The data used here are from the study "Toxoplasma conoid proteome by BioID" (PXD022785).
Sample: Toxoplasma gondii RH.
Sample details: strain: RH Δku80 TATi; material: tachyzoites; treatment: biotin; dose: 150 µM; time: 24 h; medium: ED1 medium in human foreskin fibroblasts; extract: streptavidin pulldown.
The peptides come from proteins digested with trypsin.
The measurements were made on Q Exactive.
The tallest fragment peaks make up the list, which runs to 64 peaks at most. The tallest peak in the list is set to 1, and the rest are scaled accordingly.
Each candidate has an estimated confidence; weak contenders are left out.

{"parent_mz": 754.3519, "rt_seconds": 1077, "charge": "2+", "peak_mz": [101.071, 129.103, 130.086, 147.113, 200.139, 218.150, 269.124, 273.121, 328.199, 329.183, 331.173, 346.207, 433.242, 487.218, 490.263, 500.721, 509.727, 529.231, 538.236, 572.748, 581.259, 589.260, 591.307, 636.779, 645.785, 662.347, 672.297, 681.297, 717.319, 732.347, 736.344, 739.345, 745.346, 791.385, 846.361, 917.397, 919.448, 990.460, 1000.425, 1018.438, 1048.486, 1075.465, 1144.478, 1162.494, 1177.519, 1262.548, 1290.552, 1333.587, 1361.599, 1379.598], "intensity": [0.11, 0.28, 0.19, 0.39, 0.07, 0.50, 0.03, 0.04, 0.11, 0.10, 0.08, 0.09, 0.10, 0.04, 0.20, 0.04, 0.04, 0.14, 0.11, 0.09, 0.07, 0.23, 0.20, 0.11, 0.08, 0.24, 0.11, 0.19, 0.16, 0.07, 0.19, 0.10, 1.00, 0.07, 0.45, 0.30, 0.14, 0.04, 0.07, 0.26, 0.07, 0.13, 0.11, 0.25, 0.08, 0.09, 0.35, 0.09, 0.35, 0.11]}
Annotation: y1 (147.113), y2 (218.150), y3 (346.207), y4 (433.242), y5 (490.263), y6 (591.307), y7 (662.347), y8 (791.385), y10 (919.448), y11 (1048.486), y12 (1177.519), b3 (331.173), b5 (589.260), b7 (717.319), b8 (846.361), b9 (917.397), b10 (1018.438), b10^2 (509.727), b11 (1075.465), b11^2 (538.236), b12 (1162.494), b13 (1290.552), b13^2 (645.785), b14 (1361.599), b14^2 (681.297), y1-18 (129.103), y1-17 (130.086), y2-18 (200.139), y3-18 (328.199), y3-17 (329.183), b10-18 (1000.425), b10-18^2 (500.721), b11-18^2 (529.231), b12-18 (1144.478), b12-18^2 (572.748), b13-18^2 (636.779), b14-18^2 (672.297), precursor-18^2 (745.346), GSQ internal (273.121), Q immonium (101.071)
Leading candidate: SSREEGAEATGSQAK [confident]
Mods: none
Formula: C58H98N20O27
Error: -1.2 ppm
Intensity explained: 90%
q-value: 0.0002
Observed mass: 1506.689 Da
Order taken from the database: S1-R3, G6-A7